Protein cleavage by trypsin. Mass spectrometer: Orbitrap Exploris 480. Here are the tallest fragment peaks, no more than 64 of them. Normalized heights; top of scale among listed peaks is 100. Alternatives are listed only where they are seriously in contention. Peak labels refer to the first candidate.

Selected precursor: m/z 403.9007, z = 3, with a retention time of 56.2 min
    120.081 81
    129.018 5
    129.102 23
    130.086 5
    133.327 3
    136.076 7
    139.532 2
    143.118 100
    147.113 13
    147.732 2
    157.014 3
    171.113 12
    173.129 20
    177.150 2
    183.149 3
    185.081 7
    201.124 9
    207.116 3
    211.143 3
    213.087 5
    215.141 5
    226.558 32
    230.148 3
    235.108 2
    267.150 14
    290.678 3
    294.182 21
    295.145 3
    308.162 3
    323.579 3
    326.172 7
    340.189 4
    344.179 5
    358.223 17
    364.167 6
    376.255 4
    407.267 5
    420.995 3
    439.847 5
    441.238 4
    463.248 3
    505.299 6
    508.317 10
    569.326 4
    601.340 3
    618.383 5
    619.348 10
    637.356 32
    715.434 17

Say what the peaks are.
120.081 (immonium F); 129.102 (y1-H2O); 715.434 (y6); 358.223 (y6++); 267.150 (a2); 147.113 (y1); 364.167 (b3-H2O); 505.299 (y4); 618.383 (y5); 130.086 (y1-NH3); 569.326 (int. PLETK); 376.255 (y3); 340.189 (int. PLE); 441.238 (int. PLET); 295.145 (b2)

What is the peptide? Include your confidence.
FFSLPLETKK (confidence 99%)

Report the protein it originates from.
Fe2OG dioxygenase domain-containing protein (FOMPIDRAFT_1170056, S8DS29, Fomitopsis schrenkii), residues 76 to 85.

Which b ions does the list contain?
b2.

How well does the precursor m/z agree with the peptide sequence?
Error in ppm: -0.2 (calculated m/z 403.9008).